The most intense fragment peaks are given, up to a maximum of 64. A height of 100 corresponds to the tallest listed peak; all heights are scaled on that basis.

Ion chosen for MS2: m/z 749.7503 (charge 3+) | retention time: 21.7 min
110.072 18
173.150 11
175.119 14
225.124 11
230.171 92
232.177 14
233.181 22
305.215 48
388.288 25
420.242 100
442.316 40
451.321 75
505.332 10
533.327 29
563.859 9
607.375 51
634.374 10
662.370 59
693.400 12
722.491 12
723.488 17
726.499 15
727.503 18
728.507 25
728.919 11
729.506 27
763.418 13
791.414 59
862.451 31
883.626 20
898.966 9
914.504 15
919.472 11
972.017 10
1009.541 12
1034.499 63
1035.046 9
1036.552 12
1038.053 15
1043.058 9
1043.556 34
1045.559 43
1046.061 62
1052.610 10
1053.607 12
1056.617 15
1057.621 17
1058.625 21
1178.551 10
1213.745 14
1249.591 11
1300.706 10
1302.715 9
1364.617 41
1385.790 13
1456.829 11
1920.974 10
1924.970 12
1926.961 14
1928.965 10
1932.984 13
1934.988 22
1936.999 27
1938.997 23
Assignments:
whole tag	305.215
b1	420.242
y2^2	442.316
y1	451.321
a2	505.332
b2	533.327
y5^2	563.859
y6^2	607.375
a3	634.374
b3	662.370
y8^2	693.400
y9^2	728.919
a4	763.418
b4	791.414
b5	862.451
y2	883.626
b12^2	898.966
y12^2	914.504
b6	919.472
b7	1034.499
b9	1178.551
y6	1213.745
b10	1249.591
b11	1364.617
y8	1385.790
y9	1456.829
ID: [+304.2071]-DLEEAGDSGADK[+304.2071]K[+304.2071]
Confidence: secure, 99%
Other possibilities: none
Mods: a TMTpro tag on the N-terminus, a TMTpro tag on K12 and a TMTpro tag on K13; Elemental formula: C77[13C]21H162N18[15N]6O34; Calculated mass: 2246.2212 Da; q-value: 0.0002; From protein: Golgi-specific brefeldin A-resistance guanine nucleotide exchange factor 1 (Gbf1, Q6DFZ1); Residues: 663-675; Protein's organism: Mus musculus; Observed mass: 2246.229 Da

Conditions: The analysed material came from Mus musculus. The study examines how protein solubility changes in mouse liver with age, profiling soluble and insoluble (insolubilome) protein fractions. Liver tissue fractions from mice of different ages were TMT 18-plex labelled, pooled and fractionated, so each run holds all conditions. Sample conditions: run type: fraction series; material: liver; fraction: 22. The sample was digested using trypsin. For these measurements the instrument was Orbitrap Exploris 480 and fragmentation was done by HCD.